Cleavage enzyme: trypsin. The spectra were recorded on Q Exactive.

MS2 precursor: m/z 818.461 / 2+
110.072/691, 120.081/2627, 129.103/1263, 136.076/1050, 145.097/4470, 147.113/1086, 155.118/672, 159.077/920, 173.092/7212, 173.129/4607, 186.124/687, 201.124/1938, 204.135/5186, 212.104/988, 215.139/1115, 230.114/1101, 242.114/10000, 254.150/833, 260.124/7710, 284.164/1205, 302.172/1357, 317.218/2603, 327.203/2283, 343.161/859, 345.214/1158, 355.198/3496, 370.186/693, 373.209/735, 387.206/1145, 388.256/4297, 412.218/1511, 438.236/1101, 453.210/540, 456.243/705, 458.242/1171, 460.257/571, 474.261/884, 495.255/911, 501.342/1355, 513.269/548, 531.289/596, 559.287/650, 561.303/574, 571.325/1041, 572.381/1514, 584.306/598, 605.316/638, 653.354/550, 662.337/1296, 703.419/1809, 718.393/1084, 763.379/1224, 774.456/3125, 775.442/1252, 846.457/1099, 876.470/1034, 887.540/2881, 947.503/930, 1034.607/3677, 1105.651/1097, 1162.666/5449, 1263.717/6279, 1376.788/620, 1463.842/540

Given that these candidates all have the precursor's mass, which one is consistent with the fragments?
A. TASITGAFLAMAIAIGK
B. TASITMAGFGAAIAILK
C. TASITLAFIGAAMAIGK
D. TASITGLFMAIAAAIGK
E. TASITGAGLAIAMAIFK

A, peptide TASITGAFLAMAIAIGK.

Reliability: 99%
Peak assignments:
120.08	F immonium
129.10	y1-H2O
145.10	a2
147.11	y1
159.08	int. AS
173.09	b2
173.13	int. SI-CO
186.12	y2-H2O
201.12	int. SI
204.14	y2
212.10	int. TGA-H2O
215.14	int. IT
230.11	int. TGA
242.11	b3-H2O
260.12	b3
302.17	int. SIT
317.22	y3
345.21	a4
355.20	b4-H2O
373.21	b4
387.21	int. LAMA
388.26	y4
456.24	b5-H2O
474.26	b5
501.34	y5
513.27	b6-H2O
572.38	y6
584.31	b7-H2O
703.42	y7
774.46	y8
887.54	y9
1034.61	y10
1105.65	y11
1162.67	y12
1263.72	y13
1376.79	y14
1463.84	y15